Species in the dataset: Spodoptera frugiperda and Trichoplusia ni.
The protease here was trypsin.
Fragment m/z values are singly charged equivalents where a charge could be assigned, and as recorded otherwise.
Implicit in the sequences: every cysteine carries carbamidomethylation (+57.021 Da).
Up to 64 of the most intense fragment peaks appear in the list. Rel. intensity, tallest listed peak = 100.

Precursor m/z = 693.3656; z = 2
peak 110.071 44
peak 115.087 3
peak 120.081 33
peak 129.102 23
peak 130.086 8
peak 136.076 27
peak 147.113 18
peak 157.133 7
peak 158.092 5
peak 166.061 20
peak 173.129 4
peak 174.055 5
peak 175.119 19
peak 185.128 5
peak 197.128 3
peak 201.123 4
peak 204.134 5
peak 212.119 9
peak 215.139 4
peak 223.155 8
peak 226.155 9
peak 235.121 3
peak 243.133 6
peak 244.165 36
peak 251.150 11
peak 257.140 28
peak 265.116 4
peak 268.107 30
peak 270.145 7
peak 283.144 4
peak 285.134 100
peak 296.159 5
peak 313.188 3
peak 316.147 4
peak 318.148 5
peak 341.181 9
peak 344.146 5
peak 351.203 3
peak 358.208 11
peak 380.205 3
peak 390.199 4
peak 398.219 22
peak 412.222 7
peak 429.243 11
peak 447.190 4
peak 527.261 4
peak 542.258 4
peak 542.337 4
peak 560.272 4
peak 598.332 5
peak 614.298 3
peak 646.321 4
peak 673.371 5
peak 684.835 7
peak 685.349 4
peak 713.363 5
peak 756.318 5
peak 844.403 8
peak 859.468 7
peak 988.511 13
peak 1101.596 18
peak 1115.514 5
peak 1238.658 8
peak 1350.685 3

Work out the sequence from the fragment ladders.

Precursor m/z 693.3656, charge 2+, neutral mass 1384.717 Da.

The y series goes from the C-terminus, and its starting value is water plus a proton (19.018):
y1 147.113: +128.095 = K
y2 244.165: +97.052 = P
y3 358.208: +114.043 = N
y4 429.243: +71.035 = A
y6 673.371: +244.128 = a gap that may be F + P, or L/I + M (this step gives no order)
y 859.468: +186.097 = a gap that may be W, or S + V (this step gives no order)
y 988.511: +129.043 = E
y 1101.596: +113.085 = L/I
y 1238.658: +137.062 = H
Delta mass, final y ion to intact peptide (MH+): 147.07 = F

The b series goes from the N-terminus, and its starting value is a proton (1.007):
b2 285.134: +284.127 = a gap that may be F + H (this step gives no order)
b3 398.219: +113.085 = L/I
b4 527.261: +129.042 = E
b5 614.298: +87.037 = S
b6 713.363: +99.065 = V
b7 844.403: +131.040 = M

b 844.403 plus y 429.243 differs from the neutral mass plus two protons by 113.09 = L/I

FHLESVMIANPK is the matched peptide, and its calculated mass is 1384.717 Da. Note that the steps do not separate L from I.

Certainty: secure, 99%
Annotated peaks: 110.071 is imm(H), 120.081 is imm(F), 129.102 is y1-H2O, 130.086 is y1-NH3, 147.113 is y1, 157.133 is internal IA-CO, 185.128 is internal IA, 215.139 is internal LE-CO, 223.155 is internal HL-CO, 226.155 is y2-H2O, 243.133 is internal LE, 244.165 is y2, 251.150 is internal HL, 257.140 is a2, 285.134 is b2, 316.147 is internal ESV, 318.148 is internal SVM, 341.181 is y3-NH3, 358.208 is y3, 380.205 is b3-H2O, 398.219 is b3, 412.222 is y4-NH3, 429.243 is y4, 447.190 is internal ESVM, 527.261 is b4, 614.298 is b5, 673.371 is y6, 713.363 is b6, 844.403 is b7, 859.468 is y8, 988.511 is y9, 1101.596 is y10, 1238.658 is y11